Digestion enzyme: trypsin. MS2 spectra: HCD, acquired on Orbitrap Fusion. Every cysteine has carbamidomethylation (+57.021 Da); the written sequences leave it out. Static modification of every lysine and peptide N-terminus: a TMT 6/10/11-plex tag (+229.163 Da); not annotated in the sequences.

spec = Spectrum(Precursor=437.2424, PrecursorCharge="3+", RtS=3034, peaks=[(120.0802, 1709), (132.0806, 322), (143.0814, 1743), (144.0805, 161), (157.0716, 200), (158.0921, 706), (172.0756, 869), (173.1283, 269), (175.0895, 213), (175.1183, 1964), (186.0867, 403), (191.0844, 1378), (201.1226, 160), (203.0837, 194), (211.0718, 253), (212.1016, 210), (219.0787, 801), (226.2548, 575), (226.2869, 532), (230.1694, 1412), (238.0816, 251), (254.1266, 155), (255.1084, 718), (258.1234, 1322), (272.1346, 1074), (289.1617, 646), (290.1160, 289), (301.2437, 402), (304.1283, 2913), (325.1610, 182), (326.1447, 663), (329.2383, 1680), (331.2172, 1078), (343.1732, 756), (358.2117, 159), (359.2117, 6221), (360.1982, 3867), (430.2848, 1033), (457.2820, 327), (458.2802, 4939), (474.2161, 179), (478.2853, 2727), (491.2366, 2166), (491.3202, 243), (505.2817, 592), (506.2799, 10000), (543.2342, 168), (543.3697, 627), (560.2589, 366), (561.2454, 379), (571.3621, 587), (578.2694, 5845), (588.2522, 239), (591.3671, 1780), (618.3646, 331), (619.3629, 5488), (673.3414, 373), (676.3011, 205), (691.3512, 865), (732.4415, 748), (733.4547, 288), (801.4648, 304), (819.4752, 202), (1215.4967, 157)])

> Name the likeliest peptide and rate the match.
EFLLSMANR
Probability correct: 99%

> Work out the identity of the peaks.
120.0802	F immonium
158.0921	y1-NH3
173.1283	int(LS-CO)
175.0895	int(MA-CO)
175.1183	y1
186.0867	int(AN)
191.0844	int(SM-CO)
201.1226	int(LS)
203.0837	int(MA)
219.0787	int(SM)
230.1694	whole tag
272.1346	y2-NH3
289.1617	y2
290.1160	int(SMA)
331.2172	a1
343.1732	y3-NH3
359.2117	b1
360.1982	y3
474.2161	y4-NH3
478.2853	a2
491.2366	y4
506.2799	b2
560.2589	y5-H2O
561.2454	y5-NH3
578.2694	y5
591.3671	a3
619.3629	b3
673.3414	y6-H2O
691.3512	y6
732.4415	b4
801.4648	b5-H2O
819.4752	b5

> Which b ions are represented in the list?
b1, b2, b3, b4 and b5.